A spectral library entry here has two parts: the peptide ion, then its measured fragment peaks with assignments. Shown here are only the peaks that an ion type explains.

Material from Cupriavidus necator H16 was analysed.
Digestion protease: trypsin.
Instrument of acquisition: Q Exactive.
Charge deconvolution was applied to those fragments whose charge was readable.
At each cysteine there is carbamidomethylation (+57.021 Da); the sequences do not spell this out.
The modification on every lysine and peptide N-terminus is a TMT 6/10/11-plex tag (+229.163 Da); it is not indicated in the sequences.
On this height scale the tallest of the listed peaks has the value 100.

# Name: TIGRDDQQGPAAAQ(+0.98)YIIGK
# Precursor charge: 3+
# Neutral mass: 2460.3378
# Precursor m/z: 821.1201
|m/e|I(rel)|ion|
|---:|---:|---:|
|101.072|3|immonium Q|
|136.076|8|immonium Y|
|141.103|2|internal-PA-CO|
|155.082|2|internal-GP|
|169.098|3|internal-PA|
|226.120|3|internal-GPA|
|230.171|28|cleaved tag|
|240.136|2|internal-PAA|
|303.224|2|a1|
|331.219|4|b1|
|376.277|14|y1|
|433.299|29|y2|
|444.302|2|b2|
|546.383|26|y3|
|659.467|11|y4|
|772.454|5|b5|
|870.455|2|b6-NH3|
|887.482|26|b6|
|951.573|5|y6|
|1015.025|2|b17^2+|
|1015.539|5|b7|
|1022.610|5|y7|
|1093.642|2|y8|
|1115.603|5|a8|
|1143.598|6|b8|
|1183.593|2|b9-NH3|
|1200.621|8|b9|
|1280.646|2|b10-NH3|
|1297.672|5|b10|
|1340.715|9|a11|
|1368.710|18|b11|
|1411.750|4|a12|
|1422.714|2|b12-NH3|
|1439.746|18|b12|
|1482.784|3|a13|
|1510.783|16|b13|
|1611.827|5|a14|
|1639.822|30|b14|
|1774.898|5|a15|
|1802.889|16|b15|
|1915.977|8|b16|
|2461.356|100|precursor|
//
Probability correct: 99%

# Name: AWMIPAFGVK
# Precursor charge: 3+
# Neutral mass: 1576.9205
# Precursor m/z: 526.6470
|m/e|I(rel)|ion|
|---:|---:|---:|
|120.082|67|immonium F|
|141.103|30|internal-PA-CO|
|169.098|34|internal-PA|
|205.099|4|internal-FG|
|230.172|48|cleaved tag|
|273.214|7|a1|
|301.210|29|b1|
|373.189|4|internal-PAFG|
|376.278|62|y1|
|459.294|10|a2|
|475.347|19|y2|
|487.290|52|b2|
|532.368|58|y3|
|590.334|14|a3|
|618.330|100|b3|
|679.437|37|y4|
|703.419|9|a4|
|731.414|48|b4|
|750.475|15|y5|
|847.527|19|y6|
|899.502|9|b6|
//
Probability correct: 99%

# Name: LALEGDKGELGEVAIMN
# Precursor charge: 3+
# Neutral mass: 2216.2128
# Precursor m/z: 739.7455
|m/e|I(rel)|ion|
|---:|---:|---:|
|102.056|13|immonium E|
|104.054|16|immonium M|
|133.062|27|y1|
|230.171|88|cleaved tag|
|264.102|13|y2|
|343.256|11|b1|
|414.293|11|b2|
|527.376|7|b3|
|656.418|7|b4|
|828.465|7|b6|
|893.474|7|y15-H2O^2+|
|1371.791|33|b9|
|1541.899|18|b11|
|1642.946|16|a12|
|1670.939|92|b12|
|1742.010|8|a13|
|1770.009|36|b13|
|1841.046|36|b14|
|2217.234|100|precursor|
//
Probability correct: 99%